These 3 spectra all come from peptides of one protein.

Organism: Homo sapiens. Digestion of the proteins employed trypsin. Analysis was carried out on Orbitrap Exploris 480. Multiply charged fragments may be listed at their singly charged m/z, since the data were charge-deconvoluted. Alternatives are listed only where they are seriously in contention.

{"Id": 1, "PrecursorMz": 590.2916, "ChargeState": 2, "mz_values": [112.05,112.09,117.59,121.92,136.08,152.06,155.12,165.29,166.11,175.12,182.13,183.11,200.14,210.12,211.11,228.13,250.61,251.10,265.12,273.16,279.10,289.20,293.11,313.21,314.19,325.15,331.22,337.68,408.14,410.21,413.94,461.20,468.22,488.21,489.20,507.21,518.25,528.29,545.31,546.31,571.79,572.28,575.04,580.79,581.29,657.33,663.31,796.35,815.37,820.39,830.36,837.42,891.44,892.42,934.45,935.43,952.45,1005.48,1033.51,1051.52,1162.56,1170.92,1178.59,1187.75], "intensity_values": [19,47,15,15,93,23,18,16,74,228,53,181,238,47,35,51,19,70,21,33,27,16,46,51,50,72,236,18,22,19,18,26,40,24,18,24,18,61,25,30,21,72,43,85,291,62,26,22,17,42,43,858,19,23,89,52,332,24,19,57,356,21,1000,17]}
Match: QVN(deam)YEVDRR
Confidence in the match: very strong
Peak annotations: 112.09 = imm. R-NH3, 136.08 = imm. Y, 175.12 = y1, 200.14 = a2, 210.12 = b2-H2O, 211.11 = b2-NH3, 228.13 = b2, 251.10 = int(N(deam)Y-CO), 265.12 = int(YE-CO), 273.16 = y4 2+, 279.10 = int(N(deam)Y), 293.11 = int(YE), 313.21 = y2-H2O, 314.19 = y2-NH3, 325.15 = b3-H2O, 331.22 = y2, 337.68 = y5 2+, 408.14 = int(N(deam)YE), 410.21 = y6-H2O 2+, 468.22 = y7-NH3 2+, 488.21 = b4-H2O, 489.20 = b4-NH3, 507.21 = int(VN(deam)YE), 528.29 = y4-NH3, 545.31 = y4, 581.29 = prec-H2O 2+, 657.33 = y5-NH3, 820.39 = y6-NH3, 837.42 = y6, 934.45 = y7-H2O, 952.45 = y7, 1033.51 = y8-H2O, 1051.52 = y8

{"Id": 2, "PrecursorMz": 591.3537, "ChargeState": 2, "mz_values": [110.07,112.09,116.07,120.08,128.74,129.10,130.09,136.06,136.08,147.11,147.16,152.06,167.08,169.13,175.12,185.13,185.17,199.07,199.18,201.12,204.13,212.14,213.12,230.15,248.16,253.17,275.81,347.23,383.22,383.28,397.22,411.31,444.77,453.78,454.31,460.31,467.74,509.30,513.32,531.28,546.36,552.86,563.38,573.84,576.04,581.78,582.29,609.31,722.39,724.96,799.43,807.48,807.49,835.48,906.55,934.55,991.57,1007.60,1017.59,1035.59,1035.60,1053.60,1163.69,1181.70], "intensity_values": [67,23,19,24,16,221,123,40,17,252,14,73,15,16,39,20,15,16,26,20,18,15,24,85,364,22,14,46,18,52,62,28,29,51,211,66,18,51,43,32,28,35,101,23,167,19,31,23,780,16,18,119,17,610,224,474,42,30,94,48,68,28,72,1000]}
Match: IIRHSDLVTK
Confidence in the match: very strong
Peak annotations: 110.07 = imm. H, 112.09 = imm. R-NH3, 129.10 = y1-H2O, 130.09 = y1-NH3, 147.11 = y1, 199.18 = a2, 201.12 = int(VT), 230.15 = y2-H2O, 248.16 = y2, 347.23 = y3, 383.28 = b3, 460.31 = y4, 509.30 = b9-H2O 2+, 722.39 = b6, 799.43 = y7, 807.48 = a7, 835.48 = b7, 906.55 = a8, 934.55 = b8, 1007.60 = a9, 1017.59 = b9-H2O, 1035.59 = b9, 1181.70 = prec

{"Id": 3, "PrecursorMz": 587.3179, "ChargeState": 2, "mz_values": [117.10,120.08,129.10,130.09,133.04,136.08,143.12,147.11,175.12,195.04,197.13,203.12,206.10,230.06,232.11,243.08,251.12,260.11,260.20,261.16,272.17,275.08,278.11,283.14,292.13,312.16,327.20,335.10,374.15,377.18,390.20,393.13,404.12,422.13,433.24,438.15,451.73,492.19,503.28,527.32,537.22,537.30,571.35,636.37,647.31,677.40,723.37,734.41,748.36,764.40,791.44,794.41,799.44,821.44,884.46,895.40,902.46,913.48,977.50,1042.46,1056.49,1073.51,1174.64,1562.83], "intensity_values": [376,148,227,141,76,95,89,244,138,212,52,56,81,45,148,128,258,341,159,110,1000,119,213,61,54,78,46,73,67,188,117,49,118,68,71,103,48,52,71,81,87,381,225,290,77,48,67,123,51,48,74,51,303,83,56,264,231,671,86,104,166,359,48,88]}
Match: VPTKTPYDPR
Confidence in the match: very strong
Peak annotations: 136.08 = imm. Y, 175.12 = y1, 197.13 = b2, 272.17 = y2, 451.73 = b8 2+, 527.32 = b5, 647.31 = y5, 748.36 = y6, 884.46 = b8-H2O, 902.46 = b8, 977.50 = y8

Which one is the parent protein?
Acetyl-CoA carboxylase 1 (ACACA, Q13085).